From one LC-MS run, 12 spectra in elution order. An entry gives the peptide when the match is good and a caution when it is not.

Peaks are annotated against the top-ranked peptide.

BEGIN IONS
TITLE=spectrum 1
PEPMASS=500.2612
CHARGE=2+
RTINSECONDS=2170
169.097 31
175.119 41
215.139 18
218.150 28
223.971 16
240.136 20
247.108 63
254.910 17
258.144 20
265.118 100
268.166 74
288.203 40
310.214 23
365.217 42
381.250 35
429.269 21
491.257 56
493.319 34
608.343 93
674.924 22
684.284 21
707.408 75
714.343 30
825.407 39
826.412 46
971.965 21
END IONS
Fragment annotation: 218.150 y2 +AK; 365.217 y3 +F; 493.319 y4 +K; 608.343 y5 +D; 707.408 y6 +V; 265.118 a2; 491.257 precursor-H2O++
Rank 1: EYVDKFAK, probability 95%
Modified residues: none | Stretches of unproven order: E1-Y2, A7-K8

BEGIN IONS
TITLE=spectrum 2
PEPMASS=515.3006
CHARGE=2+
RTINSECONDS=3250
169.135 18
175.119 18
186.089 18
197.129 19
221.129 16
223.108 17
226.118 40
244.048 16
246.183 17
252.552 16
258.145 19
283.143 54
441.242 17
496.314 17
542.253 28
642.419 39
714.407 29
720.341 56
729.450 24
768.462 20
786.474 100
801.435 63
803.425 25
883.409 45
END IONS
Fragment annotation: nothing assigned
Rank 1: unassigned

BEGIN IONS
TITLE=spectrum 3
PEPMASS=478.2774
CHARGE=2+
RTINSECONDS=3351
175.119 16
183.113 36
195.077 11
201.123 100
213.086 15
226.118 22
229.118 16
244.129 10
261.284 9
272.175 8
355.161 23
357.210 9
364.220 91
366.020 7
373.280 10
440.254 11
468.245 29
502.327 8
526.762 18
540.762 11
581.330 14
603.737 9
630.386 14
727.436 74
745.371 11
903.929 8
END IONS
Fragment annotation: 373.280 y3 +IIK; 502.327 y4 +E; 630.386 y5 +Q; 727.436 y6 +P; 364.220 y6++; 229.118 b2 +EV; 201.123 a2; 226.118 int(PQ); 355.161 int(PQE); 468.245 int(PQEI); 581.330 int(PQEII)
Rank 1: EVPQEIIK, probability 80%

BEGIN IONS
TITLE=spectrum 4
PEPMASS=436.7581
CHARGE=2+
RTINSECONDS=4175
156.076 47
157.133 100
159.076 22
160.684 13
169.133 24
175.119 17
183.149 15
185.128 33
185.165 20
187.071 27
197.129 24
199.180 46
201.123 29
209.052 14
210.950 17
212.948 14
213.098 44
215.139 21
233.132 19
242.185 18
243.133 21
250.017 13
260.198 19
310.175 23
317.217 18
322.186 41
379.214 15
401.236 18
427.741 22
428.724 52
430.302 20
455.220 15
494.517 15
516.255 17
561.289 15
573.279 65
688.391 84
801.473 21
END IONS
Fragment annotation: 260.198 y2 +LK; 317.217 y3 +G; 430.302 y4 +L; 688.391 y6 +EE; 801.473 y7 +L; 401.236 y7++; 185.128 b2 +AL; 242.185 y2-H2O; 157.133 a2
Rank 1: ALEELGLK, probability 75%

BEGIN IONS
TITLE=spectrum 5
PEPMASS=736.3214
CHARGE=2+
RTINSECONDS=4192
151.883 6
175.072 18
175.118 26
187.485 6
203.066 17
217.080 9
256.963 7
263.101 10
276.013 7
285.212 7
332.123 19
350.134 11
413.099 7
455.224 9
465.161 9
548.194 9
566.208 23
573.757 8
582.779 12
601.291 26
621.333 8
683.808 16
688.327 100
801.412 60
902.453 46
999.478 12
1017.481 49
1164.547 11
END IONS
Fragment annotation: nothing assigned
Rank 1: no confident match

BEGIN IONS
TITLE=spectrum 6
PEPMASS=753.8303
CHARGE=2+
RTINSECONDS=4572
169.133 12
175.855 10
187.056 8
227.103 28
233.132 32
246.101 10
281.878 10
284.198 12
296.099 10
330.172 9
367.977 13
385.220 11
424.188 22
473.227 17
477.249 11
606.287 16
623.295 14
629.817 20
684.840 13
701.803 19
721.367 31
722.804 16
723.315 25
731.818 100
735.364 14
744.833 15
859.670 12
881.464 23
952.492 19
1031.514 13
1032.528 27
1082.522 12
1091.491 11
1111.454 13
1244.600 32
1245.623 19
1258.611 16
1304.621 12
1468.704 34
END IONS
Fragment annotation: nothing assigned
Rank 1: no reliable match
Part of the spectrum fits: M(+15.99)LYEAFKEC(+57.02)GIK (2+), giving 424.188 b3; 477.249 y4; 606.287 y5; 952.492 y8; 1244.600 y10

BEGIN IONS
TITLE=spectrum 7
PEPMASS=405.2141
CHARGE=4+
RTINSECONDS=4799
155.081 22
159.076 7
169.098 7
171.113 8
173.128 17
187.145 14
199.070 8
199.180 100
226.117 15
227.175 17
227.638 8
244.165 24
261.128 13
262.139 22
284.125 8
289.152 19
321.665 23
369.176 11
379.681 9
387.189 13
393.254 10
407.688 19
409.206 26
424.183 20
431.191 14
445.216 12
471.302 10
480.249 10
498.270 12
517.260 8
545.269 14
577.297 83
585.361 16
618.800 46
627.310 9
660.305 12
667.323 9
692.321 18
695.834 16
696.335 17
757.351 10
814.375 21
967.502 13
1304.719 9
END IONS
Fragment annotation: nothing assigned
Rank 1: not identified

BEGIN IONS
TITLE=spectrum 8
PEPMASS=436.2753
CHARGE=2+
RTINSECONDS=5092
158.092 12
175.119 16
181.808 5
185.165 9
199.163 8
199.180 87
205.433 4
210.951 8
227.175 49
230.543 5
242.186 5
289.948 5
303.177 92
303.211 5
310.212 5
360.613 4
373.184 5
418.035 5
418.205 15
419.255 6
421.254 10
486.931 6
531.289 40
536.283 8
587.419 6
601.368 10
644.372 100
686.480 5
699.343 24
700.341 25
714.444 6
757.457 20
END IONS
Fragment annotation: nothing assigned
Rank 1: no peptide assigned

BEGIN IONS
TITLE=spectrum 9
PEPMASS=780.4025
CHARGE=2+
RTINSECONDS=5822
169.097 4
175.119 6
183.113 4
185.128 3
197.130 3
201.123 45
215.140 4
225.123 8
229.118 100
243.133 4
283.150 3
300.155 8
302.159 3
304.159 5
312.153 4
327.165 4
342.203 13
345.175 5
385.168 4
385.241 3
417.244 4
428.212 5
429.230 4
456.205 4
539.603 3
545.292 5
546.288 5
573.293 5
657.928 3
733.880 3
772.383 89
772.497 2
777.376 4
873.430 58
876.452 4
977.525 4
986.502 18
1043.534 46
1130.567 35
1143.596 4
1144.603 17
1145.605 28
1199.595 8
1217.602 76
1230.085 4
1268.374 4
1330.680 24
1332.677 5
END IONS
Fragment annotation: nothing assigned
Rank 1: none found
Part of the spectrum fits: VEISSGLTPEEIER (2+), giving 175.119 y1; 229.118 b2; 304.159 y2; 342.203 b3; 417.244 y3; 546.288 y4; 772.383 y6; 873.430 y7; 1043.534 y9; 1130.567 y10; 1217.602 y11; 1330.680 y12

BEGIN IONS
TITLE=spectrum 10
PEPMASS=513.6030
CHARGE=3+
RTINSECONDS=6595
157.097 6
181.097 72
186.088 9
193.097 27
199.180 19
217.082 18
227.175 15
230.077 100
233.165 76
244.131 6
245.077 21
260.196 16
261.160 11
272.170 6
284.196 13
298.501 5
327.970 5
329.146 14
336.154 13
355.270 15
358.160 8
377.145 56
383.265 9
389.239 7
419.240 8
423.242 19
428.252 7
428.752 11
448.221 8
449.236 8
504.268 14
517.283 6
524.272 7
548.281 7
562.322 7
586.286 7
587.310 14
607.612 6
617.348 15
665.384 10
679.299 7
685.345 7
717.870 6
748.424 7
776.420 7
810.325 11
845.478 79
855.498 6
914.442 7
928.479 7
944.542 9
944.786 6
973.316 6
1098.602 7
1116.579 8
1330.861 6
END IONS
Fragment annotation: nothing assigned
Rank 1: no confident match

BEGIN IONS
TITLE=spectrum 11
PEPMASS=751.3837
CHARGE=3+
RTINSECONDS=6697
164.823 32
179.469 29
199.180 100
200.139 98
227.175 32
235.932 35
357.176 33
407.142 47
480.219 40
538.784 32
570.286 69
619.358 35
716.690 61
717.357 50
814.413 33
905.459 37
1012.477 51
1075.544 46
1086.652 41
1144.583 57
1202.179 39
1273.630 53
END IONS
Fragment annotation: nothing assigned
Rank 1: unidentified

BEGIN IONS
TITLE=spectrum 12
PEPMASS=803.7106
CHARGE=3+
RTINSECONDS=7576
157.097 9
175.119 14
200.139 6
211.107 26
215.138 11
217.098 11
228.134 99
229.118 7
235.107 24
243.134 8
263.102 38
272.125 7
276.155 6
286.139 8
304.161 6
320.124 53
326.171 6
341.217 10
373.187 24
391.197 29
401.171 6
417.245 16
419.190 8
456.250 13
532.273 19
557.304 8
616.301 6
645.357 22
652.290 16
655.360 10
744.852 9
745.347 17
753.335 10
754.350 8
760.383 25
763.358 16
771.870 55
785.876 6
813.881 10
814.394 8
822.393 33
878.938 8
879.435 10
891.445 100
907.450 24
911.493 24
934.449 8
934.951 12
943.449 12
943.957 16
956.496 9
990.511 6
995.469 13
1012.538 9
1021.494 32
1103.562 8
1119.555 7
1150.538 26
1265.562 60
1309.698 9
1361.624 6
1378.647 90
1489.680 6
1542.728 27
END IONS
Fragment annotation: nothing assigned
Rank 1: no peptide assigned
Part of the spectrum fits: VQLDENFDIDLER (2+), giving 175.119 y1; 228.134 b2; 304.161 y2; 341.217 b3; 417.245 y3; 532.273 y4; 645.357 y5; 760.383 y6; 907.450 y7; 1021.494 y8; 1150.538 y9; 1265.562 y10; 1378.647 y11

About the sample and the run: The sample material stems from Aquifex aeolicus. Sample conditions: strain: VF5; material: cells; medium: SME mineral medium with H2/CO2 and thiosulfate; time: late exponential phase; extract: soluble fraction. For digestion, trypsin was used. Data were collected with HCD fragmentation on Q Exactive.